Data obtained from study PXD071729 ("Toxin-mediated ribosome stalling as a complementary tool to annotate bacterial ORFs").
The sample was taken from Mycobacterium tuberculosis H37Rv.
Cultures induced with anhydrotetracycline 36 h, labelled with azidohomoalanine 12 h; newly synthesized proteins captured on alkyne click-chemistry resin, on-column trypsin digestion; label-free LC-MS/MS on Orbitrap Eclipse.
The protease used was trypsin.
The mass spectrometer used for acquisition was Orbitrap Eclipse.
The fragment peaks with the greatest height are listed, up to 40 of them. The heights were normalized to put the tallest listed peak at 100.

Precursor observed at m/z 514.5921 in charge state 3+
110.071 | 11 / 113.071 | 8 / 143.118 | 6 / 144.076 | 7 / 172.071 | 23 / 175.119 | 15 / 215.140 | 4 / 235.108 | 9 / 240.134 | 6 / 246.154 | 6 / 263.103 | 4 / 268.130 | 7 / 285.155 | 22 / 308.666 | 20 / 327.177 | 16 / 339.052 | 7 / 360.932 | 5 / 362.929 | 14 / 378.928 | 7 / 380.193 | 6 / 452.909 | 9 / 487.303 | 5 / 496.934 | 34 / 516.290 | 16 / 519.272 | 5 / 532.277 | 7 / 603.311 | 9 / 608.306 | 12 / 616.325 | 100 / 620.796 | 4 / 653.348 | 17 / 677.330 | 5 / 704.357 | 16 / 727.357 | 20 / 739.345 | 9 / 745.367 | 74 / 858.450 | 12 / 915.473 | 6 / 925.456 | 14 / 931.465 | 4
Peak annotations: 532.277 -> y5, 603.311 -> y6 +A, 704.357 -> y7 +T, 380.193 -> b3 +LEH, 240.134 -> b4 2+ +V, 608.306 -> b5 +E, 739.345 -> b6 +M, 215.140 -> a2, 110.071 -> imm(H)
Candidate peptides:
1) LEHVEMVTADQAAK (0.90)
Elemental formula: C65H108N18O23S
Theoretical neutral mass: 1540.7555 Da
Precursor mass error: -0.7 ppm
Share of listed intensity explained: 14%
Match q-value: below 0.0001
Measured neutral mass: 1540.754 Da
Probably co-isolated: NGIEPC[Carbamidomethyl]IAR, 2+, precursor 515.26. Ions: 172.071 -> b2, 175.119 -> y1, 246.154 -> y2, 285.155 -> b3, 519.272 -> y4, 616.325 -> y5, 745.367 -> y6, 858.450 -> y7, 915.473 -> y8